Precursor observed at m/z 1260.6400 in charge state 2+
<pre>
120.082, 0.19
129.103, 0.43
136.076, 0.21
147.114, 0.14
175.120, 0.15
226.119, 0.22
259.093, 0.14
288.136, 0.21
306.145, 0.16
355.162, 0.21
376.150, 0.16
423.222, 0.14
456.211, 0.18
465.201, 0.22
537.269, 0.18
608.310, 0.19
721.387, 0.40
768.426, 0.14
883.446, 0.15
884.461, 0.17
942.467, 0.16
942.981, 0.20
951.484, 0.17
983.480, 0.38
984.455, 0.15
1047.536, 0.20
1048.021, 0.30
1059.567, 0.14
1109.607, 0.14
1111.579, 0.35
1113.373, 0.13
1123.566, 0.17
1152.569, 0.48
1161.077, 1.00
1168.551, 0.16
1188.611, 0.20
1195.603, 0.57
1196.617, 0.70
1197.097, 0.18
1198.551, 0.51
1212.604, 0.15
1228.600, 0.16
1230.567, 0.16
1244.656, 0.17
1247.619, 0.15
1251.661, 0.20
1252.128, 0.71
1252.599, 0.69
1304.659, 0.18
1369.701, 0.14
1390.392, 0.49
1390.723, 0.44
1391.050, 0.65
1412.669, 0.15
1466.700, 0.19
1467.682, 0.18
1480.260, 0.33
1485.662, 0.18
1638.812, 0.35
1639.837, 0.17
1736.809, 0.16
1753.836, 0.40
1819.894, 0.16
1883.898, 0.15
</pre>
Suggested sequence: KAPQETLNGGITDMLTELANFEK, 99%
Monoisotopic mass: 2519.2578 Da
Share of listed intensity explained: 38%
Bonds covered: 11 of 22
Protein: DNA polymerase beta (POLB, P06746)
Taxon: Homo sapiens
Neutral mass: 2519.265 Da
Identified fragments: 120.08 = imm(F); 129.10 = y1-18; 147.11 = y1; 355.16 = PQE internal; 423.22 = y3; 456.21 = PQET internal; 537.27 = y4; 608.31 = y5; 721.39 = y6; 768.43 = b7; 951.48 = y8; 1047.54 = y9-17; 1109.61 = b11; 1152.57 = y21-17(2+); 1161.08 = y21(2+); 1195.60 = y10; 1196.62 = y10+i; 1252.13 = p-17(2+); 1638.81 = y15

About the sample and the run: The sample was prepared from Homo sapiens. Proteolysis: trypsin. The fragmentation method was HCD.